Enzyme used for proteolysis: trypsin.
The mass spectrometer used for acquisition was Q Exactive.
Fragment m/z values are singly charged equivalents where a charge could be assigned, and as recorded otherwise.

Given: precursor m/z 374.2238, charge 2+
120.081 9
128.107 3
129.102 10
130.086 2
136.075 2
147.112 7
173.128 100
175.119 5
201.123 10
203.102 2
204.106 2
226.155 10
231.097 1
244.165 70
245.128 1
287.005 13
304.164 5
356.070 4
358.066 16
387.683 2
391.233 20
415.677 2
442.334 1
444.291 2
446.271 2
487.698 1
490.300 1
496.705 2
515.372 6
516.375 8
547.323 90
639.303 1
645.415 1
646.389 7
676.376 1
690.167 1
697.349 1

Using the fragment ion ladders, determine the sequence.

The neutral mass is 746.433 Da for the 2+ precursor at m/z 374.2238.

y series read C-terminus first; origin at water plus a proton (19.018):
y1 147.112: +128.094 = K
y2 244.165: +97.053 = P
y3 391.233: +147.068 = F
y4 490.300: +99.067 = V
y5 547.323: +57.023 = G
y6 646.389: +99.066 = V
From the final y ion to the full peptide (MH+): 101.05 = T

Peptide match TVGVFPK; calc. mass 746.433 Da.

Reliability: 0.99
Identified fragments:
ion	m/z
imm(F)	120.08
y1-H2O	129.10
y1-NH3	130.09
y1	147.11
a2	173.13
b2	201.12
y2-H2O	226.16
y2	244.17
internal FP	245.13
internal GVF	304.16
y3	391.23
y4	490.30
y5	547.32
y6	646.39